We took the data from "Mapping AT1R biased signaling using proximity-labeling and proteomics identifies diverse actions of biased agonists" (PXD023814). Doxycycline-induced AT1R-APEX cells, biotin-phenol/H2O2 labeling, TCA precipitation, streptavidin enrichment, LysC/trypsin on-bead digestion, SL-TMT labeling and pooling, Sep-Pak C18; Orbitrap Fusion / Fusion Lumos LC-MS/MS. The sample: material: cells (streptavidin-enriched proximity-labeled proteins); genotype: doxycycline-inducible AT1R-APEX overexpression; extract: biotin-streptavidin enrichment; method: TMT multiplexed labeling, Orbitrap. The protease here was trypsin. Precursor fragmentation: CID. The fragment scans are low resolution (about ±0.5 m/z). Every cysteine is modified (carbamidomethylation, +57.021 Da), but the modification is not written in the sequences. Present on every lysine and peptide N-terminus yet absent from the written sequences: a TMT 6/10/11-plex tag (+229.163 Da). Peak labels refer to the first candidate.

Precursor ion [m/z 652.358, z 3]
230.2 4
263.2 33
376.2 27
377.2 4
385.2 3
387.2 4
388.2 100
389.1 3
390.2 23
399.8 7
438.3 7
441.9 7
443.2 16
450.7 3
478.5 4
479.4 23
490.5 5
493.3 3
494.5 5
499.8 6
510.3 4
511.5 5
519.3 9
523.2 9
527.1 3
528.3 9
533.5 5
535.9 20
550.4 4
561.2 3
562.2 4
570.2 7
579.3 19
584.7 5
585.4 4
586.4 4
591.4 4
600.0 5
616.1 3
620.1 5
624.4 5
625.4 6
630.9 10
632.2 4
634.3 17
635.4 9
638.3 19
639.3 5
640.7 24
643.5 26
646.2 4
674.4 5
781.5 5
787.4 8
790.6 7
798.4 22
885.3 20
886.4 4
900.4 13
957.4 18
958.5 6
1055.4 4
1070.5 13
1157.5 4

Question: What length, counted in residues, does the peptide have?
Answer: 13 residues in total.

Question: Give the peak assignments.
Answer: 376.2 y1, 523.2 y2, 638.3 y3, 798.4 y4, 885.3 y5, 443.2 y5^2+, 499.8 y6^2+, 1055.4 y7, 528.3 y7^2+, 584.7 y8^2+, 585.4 b3, 787.4 b5, 900.4 b6, 450.7 b6^2+, 957.4 b7, 479.4 b7^2+, 1070.5 b8, 535.9 b8^2+, 1157.5 b9, 579.3 b9^2+, 519.3 y7-18^2+, 570.2 b9-18^2+, 377.2 y1 isotope, 639.3 y3 isotope, 886.4 y5 isotope, 958.5 b7 isotope

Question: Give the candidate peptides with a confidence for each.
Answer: EILTTLGLSCDM(+15.99)K
Conf.: 99%
Other contenders: none

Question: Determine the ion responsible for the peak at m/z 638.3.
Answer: m/z 638.3 is identified as y3, representing the last 3 residues (DMK), charge 1+.

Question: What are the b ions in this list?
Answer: b3, b5, b6, b7, b8 and b9.